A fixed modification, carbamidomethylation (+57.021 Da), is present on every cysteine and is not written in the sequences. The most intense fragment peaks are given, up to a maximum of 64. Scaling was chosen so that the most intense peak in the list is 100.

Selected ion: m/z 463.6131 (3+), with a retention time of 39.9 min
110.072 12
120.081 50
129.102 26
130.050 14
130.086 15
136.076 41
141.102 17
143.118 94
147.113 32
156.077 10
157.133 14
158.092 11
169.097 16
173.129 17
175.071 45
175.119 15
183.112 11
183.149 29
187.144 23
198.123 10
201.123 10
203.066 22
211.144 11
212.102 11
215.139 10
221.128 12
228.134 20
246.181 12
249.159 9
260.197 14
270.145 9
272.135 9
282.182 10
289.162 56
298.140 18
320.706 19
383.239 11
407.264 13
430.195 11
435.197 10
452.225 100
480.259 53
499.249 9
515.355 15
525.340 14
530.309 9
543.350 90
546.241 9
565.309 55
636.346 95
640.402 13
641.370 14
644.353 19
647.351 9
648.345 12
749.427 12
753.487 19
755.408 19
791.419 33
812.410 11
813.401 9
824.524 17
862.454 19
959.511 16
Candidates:
#1 KITSIPIALYGGR (prob. 0.99)
Chemical formula: C64H109N17O17
Calculated mass: 1387.8187 Da
Error: -0.9 ppm
Intensity explained: 41%
Cleavages seen: 7 of 12
From protein: Isopropylmalate dehydrogenase-like domain-containing protein (PSYICH_LOCUS4458, A0A9P0CR28)
Residues: 38-50
Taxon: Psylliodes chrysocephalus
Neutral mass: 1387.817 Da
Peak labels:
* 175.12 = y1
* 289.16 = y3
* 452.23 = y4
* 565.31 = y5
* 636.35 = y6
* 749.43 = y7
* 543.35 = b5
* 640.40 = b6
* 320.71 = b6^2+
* 753.49 = b7
* 824.52 = b8
* 158.09 = y1-17
* 272.14 = y3-17
* 435.20 = y4-17
* 525.34 = b5-18
* 515.36 = a5
* 282.18 = int. PIA
* 136.08 = imm(Y)

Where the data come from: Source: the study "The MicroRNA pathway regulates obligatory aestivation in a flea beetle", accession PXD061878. Sample organism: Psylliodes chrysocephalus. The sample: material: whole body, adult females (pool of 4). Proteins were cut into peptides with trypsin. The fragmentation method was HCD, and the measurements were made on Q Exactive.